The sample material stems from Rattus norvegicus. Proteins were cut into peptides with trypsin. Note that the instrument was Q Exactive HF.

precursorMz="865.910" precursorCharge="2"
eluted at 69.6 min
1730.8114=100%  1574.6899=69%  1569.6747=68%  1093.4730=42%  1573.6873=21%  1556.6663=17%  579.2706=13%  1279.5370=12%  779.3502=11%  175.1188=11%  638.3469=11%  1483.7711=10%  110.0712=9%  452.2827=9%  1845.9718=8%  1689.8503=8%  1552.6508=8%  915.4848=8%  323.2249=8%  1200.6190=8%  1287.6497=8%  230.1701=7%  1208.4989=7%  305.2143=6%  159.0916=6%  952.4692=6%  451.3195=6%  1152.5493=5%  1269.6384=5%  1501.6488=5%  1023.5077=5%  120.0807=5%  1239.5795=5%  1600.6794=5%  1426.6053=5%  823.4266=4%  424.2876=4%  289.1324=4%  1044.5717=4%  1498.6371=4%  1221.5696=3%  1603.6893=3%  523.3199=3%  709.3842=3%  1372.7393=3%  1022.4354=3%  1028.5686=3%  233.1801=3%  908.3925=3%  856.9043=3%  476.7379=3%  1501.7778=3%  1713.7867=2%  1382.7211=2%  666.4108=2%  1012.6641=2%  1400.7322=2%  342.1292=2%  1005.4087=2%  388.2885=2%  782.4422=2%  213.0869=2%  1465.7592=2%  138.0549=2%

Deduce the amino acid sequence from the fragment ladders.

Neutral precursor mass: 1729.805 Da, from m/z 865.910 at charge 2+.

y series, C-terminal end first, starting from the mass of water plus a proton (19.018):
y1 175.1188: +156.1010 = R
y ion 579.2706: +404.1518 = a gap, left open
y ion 779.3502: +200.0796 = a gap that fits A + E (order open)
y ion 908.3925: +129.0423 = E
y ion 1022.4354: +114.0429 = N
y ion 1093.4730: +71.0376 = A
y ion 1208.4989: +115.0259 = D
y ion 1279.5370: +71.0381 = A
Gap from the last y ion to MH+: 451.28 = F with the terminal +304.21

For the b series, read from the N-terminus and start from a proton (1.007):
b1 452.2827: +451.2754 = F with the terminal +304.21
b2 523.3199: +71.0372 = A
b3 638.3469: +115.0270 = D
b4 709.3842: +71.0373 = A
b5 823.4266: +114.0424 = N
b6 952.4692: +129.0426 = E
b7 1023.5077: +71.0385 = A
b8 1152.5493: +129.0416 = E
b9 1239.5795: +87.0302 = S
Spacing between the final b ion and MH+ minus water: 473.22 = a gap, left open

The complement of y 175.1188 lies 317.12 from b 1239.5795: a gap that fits M + W (order open)

Together the steps give (tmtpro)-FADANEAES(317.12 Da)R, with each open stretch written as its mass.

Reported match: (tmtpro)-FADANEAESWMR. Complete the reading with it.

317.12 = WM (calculated 317.120)
The whole peptide comes to 1729.805 Da, against 1729.805 measured.

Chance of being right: 99%
Marked peaks: 120.0807 (Imm-F) | 159.0916 (Imm-W) | 175.1188 (y(1)) | 289.1324 (y(2)-NH3) | 305.2143 (whole tag) | 424.2876 (a(1)) | 452.2827 (b(1)) | 523.3199 (b(2)) | 579.2706 (y(4)) | 638.3469 (b(3)) | 709.3842 (b(4)) | 779.3502 (y(6)) | 823.4266 (b(5)) | 856.9043 (precursor-H2O²⁺) | 908.3925 (y(7)) | 952.4692 (b(6)) | 1005.4087 (y(8)-NH3) | 1022.4354 (y(8)) | 1023.5077 (b(7)) | 1093.4730 (y(9)) | 1152.5493 (b(8)) | 1208.4989 (y(10)) | 1221.5696 (b(9)-H2O) | 1239.5795 (b(9)) | 1279.5370 (y(11)) | 1730.8114 (precursor)